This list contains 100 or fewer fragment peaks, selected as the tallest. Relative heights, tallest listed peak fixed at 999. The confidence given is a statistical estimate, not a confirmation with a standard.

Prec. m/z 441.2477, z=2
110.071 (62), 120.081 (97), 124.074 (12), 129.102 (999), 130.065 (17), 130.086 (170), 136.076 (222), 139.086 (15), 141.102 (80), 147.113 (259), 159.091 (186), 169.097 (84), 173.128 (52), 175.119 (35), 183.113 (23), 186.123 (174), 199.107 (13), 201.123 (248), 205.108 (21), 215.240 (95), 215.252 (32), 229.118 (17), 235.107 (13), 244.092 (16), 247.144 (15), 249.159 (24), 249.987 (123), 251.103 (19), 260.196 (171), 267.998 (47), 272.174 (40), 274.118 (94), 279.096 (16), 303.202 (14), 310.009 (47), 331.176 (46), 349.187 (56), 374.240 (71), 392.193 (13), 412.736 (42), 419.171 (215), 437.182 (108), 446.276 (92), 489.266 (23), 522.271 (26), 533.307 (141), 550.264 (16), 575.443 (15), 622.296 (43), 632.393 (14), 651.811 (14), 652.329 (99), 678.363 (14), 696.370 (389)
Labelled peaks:
147.113  y1
260.196  y2
446.276  y3
533.307  y4
696.370  y5
412.736  y6^2
186.123  b2
349.187  b3
622.296  b5
129.102  y1-18
130.086  y1-17
678.363  y5-18
169.097  b2-17
331.176  b3-18
251.103  int YS
274.118  int SW
419.171  int YSW-18
437.182  int YSW
550.264  int YSWI
136.076  immonium Y
159.091  immonium W
Sequence: GKYSWIK
Reliability: 99%
Theoretical neutral mass: 880.4807 Da; Cleavages seen: 6 of 6; Observed mass: 880.481 Da

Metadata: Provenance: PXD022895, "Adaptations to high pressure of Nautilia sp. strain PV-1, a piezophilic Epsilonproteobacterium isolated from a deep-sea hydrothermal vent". This one is from Nautilia sp. PV-1. Recorded for this sample: strain: PV-1; material: cells; genome: NZ_CP026530. The sample was digested using trypsin. Run on Q Exactive HF.